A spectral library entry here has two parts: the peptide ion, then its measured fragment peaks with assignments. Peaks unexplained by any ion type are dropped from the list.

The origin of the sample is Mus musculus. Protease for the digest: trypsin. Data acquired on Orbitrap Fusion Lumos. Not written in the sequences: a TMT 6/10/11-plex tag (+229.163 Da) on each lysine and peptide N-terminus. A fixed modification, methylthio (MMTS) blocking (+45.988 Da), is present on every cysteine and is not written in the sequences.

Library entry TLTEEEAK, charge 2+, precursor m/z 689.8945
102.055 -- 73 E immonium
230.170 -- 1000 intact tag
303.222 -- 87 a(1)
331.218 -- 269 b(1)
376.276 -- 489 y(1)
447.313 -- 477 y(2)
576.355 -- 317 y(3)
674.392 -- 309 b(4)
680.887 -- 699 precursor-H2O++
705.399 -- 365 y(4)
775.438 -- 59 a(5)
803.434 -- 280 b(5)
904.481 -- 77 a(6)
932.477 -- 369 b(6)
1003.515 -- 295 b(7)
1048.573 -- 235 y(7)
Certainty: highly likely

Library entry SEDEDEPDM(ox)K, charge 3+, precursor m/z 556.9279
102.055 -- 137 E immonium
185.092 -- 39 internal PD-CO
213.087 -- 134 internal PD
230.170 -- 295 intact tag
245.076 -- 48 internal ED
287.673 -- 56 y(3)-CH4SO++
317.202 -- 54 b(1)
319.673 -- 37 y(3)++
336.200 -- 210 y(4)-CH4SO++
359.194 -- 49 y(4)-H2O++
360.122 -- 33 internal PDM(ox)
368.199 -- 683 y(4)++
376.275 -- 374 y(1)
418.250 -- 42 a(2)
446.244 -- 97 b(2)
459.312 -- 246 y(2)-CH4SO
523.310 -- 226 y(2)
543.261 -- 33 b(3)-H2O
561.271 -- 374 b(3)
574.339 -- 347 y(3)-CH4SO
638.338 -- 346 y(3)
662.320 -- 61 a(4)
671.392 -- 262 y(4)-CH4SO
690.314 -- 241 b(4)
735.390 -- 173 y(4)
787.329 -- 55 b(5)-H2O
805.340 -- 1000 b(5)
906.387 -- 254 a(6)
916.373 -- 43 b(6)-H2O
934.383 -- 480 b(6)
Certainty: almost certain

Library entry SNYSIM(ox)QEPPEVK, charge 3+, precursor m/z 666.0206
101.071 -- 58 Q immonium
102.055 -- 51 E immonium
195.113 -- 43 internal PP
199.107 -- 77 internal EP-CO
227.102 -- 109 internal EP
230.170 -- 322 intact tag
258.108 -- 86 internal QE
276.101 -- 128 internal M(ox)Q
317.202 -- 40 b(1)
324.156 -- 54 internal EPP
351.223 -- 377 y(4)++
376.275 -- 419 y(1)
399.749 -- 814 y(5)++
405.144 -- 58 internal M(ox)QE
431.245 -- 81 b(2)
475.344 -- 326 y(2)
566.313 -- 84 a(3)
594.308 -- 212 b(3)
604.386 -- 212 y(3)
653.344 -- 51 a(4)
663.330 -- 169 b(4)-H2O
681.340 -- 542 b(4)
701.439 -- 599 y(4)
766.429 -- 147 a(5)
776.413 -- 125 b(5)-H2O
794.424 -- 556 b(5)
798.491 -- 1000 y(5)
877.461 -- 108 b(6)-CH4SO
941.459 -- 193 b(6)
1005.518 -- 74 b(7)-CH4SO
1069.516 -- 72 b(7)
1134.560 -- 130 b(8)-CH4SO
1198.558 -- 111 b(8)
1199.561 -- 120 b(8) M+1
Certainty: almost certain

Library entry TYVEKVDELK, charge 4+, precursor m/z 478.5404
102.055 -- 107 E immonium
217.082 -- 50 internal DE-CO
230.170 -- 660 intact tag
245.077 -- 75 internal DE
331.218 -- 219 b(1)
376.275 -- 1000 y(1)
466.285 -- 58 a(2)
487.307 -- 95 internal EK
489.359 -- 404 y(2)
494.281 -- 580 b(2)
531.323 -- 47 b(5)-H2O++
540.328 -- 915 b(5)++
565.354 -- 49 a(3)
572.360 -- 105 internal KVD
586.375 -- 82 y(6)-H2O++
589.863 -- 155 b(6)++
593.349 -- 280 b(3)
595.382 -- 78 y(6)++
600.391 -- 65 y(3)-H2O
618.402 -- 228 y(3)
647.376 -- 525 b(7)++
659.902 -- 75 y(7)++
701.402 -- 97 internal EKVD
702.891 -- 52 b(8)-H2O++
711.897 -- 192 b(8)++
722.392 -- 94 b(4)
733.429 -- 274 y(4)
Certainty: almost certain